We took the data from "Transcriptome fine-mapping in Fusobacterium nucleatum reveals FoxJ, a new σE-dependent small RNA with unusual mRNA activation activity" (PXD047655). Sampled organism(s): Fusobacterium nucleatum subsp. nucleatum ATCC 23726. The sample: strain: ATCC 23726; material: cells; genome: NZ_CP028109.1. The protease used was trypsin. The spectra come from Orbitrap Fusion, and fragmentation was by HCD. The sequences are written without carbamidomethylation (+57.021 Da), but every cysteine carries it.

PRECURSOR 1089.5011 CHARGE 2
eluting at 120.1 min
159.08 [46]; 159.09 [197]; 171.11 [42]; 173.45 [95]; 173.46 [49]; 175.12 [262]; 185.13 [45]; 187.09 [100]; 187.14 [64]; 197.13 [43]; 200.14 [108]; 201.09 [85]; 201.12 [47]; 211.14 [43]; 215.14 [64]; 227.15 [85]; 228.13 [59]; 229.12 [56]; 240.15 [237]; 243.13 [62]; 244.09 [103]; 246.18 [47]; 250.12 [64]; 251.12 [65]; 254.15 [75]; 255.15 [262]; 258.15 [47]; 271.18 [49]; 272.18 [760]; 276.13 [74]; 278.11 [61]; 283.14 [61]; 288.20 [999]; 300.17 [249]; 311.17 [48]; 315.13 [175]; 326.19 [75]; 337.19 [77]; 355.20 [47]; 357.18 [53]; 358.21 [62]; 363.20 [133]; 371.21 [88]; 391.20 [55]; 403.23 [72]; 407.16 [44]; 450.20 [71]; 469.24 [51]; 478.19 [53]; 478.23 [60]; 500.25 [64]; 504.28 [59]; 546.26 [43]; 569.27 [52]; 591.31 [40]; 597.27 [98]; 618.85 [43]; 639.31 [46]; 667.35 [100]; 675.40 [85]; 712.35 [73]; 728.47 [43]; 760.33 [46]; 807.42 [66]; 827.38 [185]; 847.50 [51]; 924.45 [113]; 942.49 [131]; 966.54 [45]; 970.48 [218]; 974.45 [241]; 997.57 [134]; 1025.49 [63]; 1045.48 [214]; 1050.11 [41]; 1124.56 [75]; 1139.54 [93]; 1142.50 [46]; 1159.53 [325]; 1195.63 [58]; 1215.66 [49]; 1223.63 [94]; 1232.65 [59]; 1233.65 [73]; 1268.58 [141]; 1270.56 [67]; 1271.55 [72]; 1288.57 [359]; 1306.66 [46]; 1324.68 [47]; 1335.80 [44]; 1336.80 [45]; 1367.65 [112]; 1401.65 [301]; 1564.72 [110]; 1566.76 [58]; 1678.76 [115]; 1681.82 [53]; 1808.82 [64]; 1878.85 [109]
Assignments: 175.12 -> y1, 288.20 -> y2, 403.23 -> y3, 504.28 -> y4, 667.35 -> y5, 827.38 -> y6, 974.45 -> y7, 1045.48 -> y8, 1159.53 -> y9, 1288.57 -> y10, 1401.65 -> y11, 1564.72 -> y12, 1678.76 -> y13, 1878.85 -> y15, 300.17 -> b2, 371.21 -> b3, 500.25 -> b4, 271.18 -> y2-NH3, 1142.50 -> y9-NH3, 1270.56 -> y10-H2O, 1271.55 -> y10-NH3, 597.27 -> b5-NH3, 760.33 -> b6-NH3, 272.18 -> a2, 185.13 -> int(IA), 201.09 -> int(AE), 201.12 -> int(DI-CO), 215.14 -> int(LE-CO), 229.12 -> int(DI), 243.13 -> int(LE), 244.09 -> int(EN), 250.12 -> int(NY-CO), 278.11 -> int(NY), 315.13 -> int(AEN), 357.18 -> int(LEN), 391.20 -> int(NYL), 407.16 -> int(ENY), 478.19 -> int(AENY), 159.09 -> imm W
Putative IDs: {"WIAENYLENAFCYTDIR": 0.99}
Modified residues: only the fixed ones
Elemental formula: C99H140N24O30S
Monoisotopic mass: 2176.9888 Da
Precursor error: -0.5 ppm
Intensity explained: 57%
Protein: Uridine phosphorylase (deoD, D5RD99)
Organism: Fusobacterium nucleatum
Neutral mass: 2176.988 Da